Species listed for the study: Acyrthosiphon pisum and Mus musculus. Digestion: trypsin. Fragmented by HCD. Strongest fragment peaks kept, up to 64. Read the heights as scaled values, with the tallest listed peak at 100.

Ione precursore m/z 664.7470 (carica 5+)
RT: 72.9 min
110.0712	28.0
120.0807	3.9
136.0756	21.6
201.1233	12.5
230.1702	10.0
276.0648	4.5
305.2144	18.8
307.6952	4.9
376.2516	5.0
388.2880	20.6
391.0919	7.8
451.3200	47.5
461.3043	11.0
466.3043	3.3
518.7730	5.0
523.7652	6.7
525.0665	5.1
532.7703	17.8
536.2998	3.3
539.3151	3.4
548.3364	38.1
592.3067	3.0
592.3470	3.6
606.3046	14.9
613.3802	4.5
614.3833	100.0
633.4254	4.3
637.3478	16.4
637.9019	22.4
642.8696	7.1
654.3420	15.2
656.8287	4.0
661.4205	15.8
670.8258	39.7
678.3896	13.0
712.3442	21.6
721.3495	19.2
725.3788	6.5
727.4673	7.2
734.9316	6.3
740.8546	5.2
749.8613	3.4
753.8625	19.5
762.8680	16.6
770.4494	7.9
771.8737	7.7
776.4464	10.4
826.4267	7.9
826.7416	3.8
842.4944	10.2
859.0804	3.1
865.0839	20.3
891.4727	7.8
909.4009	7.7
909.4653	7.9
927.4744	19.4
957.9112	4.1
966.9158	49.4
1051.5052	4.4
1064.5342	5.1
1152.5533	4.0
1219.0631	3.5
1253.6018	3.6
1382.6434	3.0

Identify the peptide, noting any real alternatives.
1. [TMTpro]-AYDATTHFETTC[Carbamidomethyl]DDIK[TMTpro]DIYK[TMTpro] (confidence 0.99)

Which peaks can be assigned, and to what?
{"imm H": 110.0712, "imm F": 120.0807, "imm Y": 136.0756, "int(C[Carbamidomethyl]D)": 276.0648, "cleaved tag": 305.2144, "y2++": 307.6952, "b1": 376.2516, "int(C[Carbamidomethyl]DD)": 391.0919, "y1": 451.3200, "b7-H2O++": 523.7652, "b7++": 532.7703, "b2": 539.3151, "int(K[TMTpro]D)": 548.3364, "b8++": 606.3046, "y2": 614.3833, "y5++": 637.9019, "b3": 654.3420, "int(DIK[TMTpro])": 661.4205, "b9++": 670.8258, "b10-H2O++": 712.3442, "b10++": 721.3495, "b4": 725.3788, "y3": 727.4673, "b11-H2O++": 762.8680, "b11++": 771.8737, "int(DDIK[TMTpro])": 776.4464, "b5": 826.4267, "b16+++": 826.7416, "y4": 842.4944, "b17+++": 865.0839, "b13++": 909.4009, "b6-H2O": 909.4653, "b6": 927.4744, "b14-H2O++": 957.9112, "b14++": 966.9158, "b7": 1064.5342}

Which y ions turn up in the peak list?
y1, y2, y3, y4 and y5.